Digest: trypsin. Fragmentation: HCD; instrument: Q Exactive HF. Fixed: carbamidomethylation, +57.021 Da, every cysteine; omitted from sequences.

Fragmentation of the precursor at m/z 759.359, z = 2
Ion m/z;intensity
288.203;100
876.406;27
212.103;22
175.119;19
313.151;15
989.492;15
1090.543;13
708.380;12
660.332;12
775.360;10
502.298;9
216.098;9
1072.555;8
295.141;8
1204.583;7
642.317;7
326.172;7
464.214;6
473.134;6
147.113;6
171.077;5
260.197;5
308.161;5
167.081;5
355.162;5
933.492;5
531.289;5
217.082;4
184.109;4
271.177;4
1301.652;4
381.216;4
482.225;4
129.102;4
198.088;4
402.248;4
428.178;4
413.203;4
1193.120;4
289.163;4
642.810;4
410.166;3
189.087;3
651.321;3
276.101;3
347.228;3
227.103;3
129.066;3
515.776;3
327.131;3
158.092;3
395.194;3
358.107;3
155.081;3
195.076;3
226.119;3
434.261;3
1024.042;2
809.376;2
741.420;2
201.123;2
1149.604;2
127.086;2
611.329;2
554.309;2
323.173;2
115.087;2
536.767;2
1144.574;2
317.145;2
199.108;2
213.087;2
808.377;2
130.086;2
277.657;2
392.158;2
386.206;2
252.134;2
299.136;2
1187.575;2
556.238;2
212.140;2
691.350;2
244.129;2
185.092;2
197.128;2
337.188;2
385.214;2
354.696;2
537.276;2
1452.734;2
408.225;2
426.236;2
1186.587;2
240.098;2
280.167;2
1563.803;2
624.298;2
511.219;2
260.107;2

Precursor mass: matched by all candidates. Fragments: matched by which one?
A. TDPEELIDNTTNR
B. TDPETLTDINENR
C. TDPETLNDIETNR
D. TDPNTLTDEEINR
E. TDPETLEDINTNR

TDPNTLTDEEINR, choice D. A count of matched b and y ions gives 6 for A, 6 for B, 6 for C, 14 for D and 6 for E.

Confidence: almost certain
Peak labels:
158.09	y1-NH3+
175.12	y1+
189.09	a2+
217.08	b2+
289.16	y2+
295.14	internal-PNT-H2O
313.15	internal-PNT
327.13	internal-DPN
402.25	y3+
410.17	b4-H2O+
426.24	internal-PNTL
428.18	b4+
511.22	b5-H2O+
531.29	y4+
536.77	y9-H2O++
624.30	b6-H2O+
642.32	b6+
642.81	y11-NH3++
651.32	y11++
660.33	y5+
775.36	y6+
876.41	y7+
989.49	y8+
1090.54	y9+
1204.58	y10+